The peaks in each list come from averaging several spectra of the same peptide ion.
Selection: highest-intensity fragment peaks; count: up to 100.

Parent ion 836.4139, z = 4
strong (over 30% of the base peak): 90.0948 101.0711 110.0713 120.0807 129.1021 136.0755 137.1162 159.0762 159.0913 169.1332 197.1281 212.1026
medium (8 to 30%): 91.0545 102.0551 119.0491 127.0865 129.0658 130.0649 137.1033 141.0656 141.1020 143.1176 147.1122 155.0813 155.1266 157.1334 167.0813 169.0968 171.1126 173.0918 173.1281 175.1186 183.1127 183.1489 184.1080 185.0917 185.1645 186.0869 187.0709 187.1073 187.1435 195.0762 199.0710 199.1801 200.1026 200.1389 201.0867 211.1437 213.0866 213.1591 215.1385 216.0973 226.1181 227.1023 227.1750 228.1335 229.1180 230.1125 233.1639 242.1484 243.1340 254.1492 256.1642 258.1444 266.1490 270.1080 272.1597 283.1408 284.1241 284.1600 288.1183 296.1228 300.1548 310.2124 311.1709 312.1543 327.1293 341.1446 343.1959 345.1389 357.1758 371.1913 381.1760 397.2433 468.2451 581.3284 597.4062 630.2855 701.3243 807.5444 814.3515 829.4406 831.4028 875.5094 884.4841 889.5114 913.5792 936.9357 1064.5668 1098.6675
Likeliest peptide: ASAIADGVTETEVLLPDGASEHDYSLRPSDVK
Conf.: low, 60%
Fragment matches:
imm Y: 136.0755
imm H: 110.0713
y1-H2O: 129.1021
b2: 159.0762
b3-H2O: 212.1026
imm E: 102.0551
b2-H2O: 141.0656
b3: 230.1125
y17++: 936.9357
b4: 343.1959
y1: 147.1122
y8-NH3: 884.4841
y7+++: 272.1597
y9: 1064.5668

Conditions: The origin of the sample is Escherichia coli. These are HCD spectra.